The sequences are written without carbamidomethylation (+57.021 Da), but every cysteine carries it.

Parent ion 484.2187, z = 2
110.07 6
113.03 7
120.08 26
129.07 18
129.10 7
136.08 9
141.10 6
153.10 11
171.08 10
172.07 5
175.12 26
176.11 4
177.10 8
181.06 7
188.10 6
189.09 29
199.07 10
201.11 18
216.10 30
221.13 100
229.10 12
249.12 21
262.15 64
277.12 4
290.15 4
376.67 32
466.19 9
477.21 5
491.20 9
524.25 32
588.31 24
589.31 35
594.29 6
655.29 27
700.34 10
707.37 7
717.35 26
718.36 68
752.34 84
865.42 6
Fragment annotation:
y1 +R: 175.12
y2 +S: 262.15
y4 +FD: 524.25
y5 +M: 655.29
y6 +P: 752.34
y6²⁺: 376.67
b2 +TN: 216.10
b2-NH3: 199.07
a2: 188.10
int(PM-CO): 201.11
int(PM): 229.10
int(PMFD): 491.20
Imm-F: 120.08
Sequence: TNPMFDSR
ID confidence: 0.98
Formula: C40H62N12O14S
Monoisotopic mass: 966.4229 Da
Precursor mass error: -0.1 ppm
Backbone bonds with an ion: 5 of 7
Species: Phaffia rhodozyma

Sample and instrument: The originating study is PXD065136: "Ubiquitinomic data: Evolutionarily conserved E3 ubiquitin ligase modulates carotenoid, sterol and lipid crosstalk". This sample is of Phaffia rhodozyma origin. Digestion enzyme: trypsin. Instrument: Q Exactive HF-X (fragmentation by HCD).